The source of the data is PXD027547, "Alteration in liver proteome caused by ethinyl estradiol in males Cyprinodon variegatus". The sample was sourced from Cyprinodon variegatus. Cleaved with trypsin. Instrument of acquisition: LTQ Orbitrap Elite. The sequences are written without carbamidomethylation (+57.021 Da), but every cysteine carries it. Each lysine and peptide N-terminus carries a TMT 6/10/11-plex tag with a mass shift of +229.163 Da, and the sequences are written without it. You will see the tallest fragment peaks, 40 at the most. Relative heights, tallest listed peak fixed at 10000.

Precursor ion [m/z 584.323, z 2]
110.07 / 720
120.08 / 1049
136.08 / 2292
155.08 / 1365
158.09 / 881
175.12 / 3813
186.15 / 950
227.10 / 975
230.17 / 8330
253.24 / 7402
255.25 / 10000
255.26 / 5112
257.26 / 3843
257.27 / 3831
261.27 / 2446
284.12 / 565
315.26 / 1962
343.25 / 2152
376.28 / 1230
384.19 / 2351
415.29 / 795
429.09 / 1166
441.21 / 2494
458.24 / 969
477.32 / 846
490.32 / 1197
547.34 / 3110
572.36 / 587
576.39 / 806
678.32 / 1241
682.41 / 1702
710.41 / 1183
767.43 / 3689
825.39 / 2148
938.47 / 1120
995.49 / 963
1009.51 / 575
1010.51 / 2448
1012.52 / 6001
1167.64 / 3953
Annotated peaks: y1 +R at 175.12; y4 +GPE at 458.24; y6 +GY at 678.32; y7 +F at 825.39; b1 +L at 343.25; b2 +F at 490.32; b3 +G at 547.34; b4 +Y at 710.41; b5 +G at 767.43; y1-NH3 at 158.09; y3-NH3 at 384.19; y4-NH3 at 441.21; a1 at 315.26; a4 at 682.41; prec at 1167.64; int GPE at 284.12; imm. F at 120.08; imm. Y at 136.08; cleaved tag at 230.17
Proposed sequence: LFGYGPER (very strong)
Molecular formula: C52[13C]4H83N12[15N]O14 | Theoretical neutral mass: 1166.6287 Da | Matched intensity: 46% | Cleavages seen: 6 of 7 | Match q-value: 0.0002 | Order taken from the database: P6-E7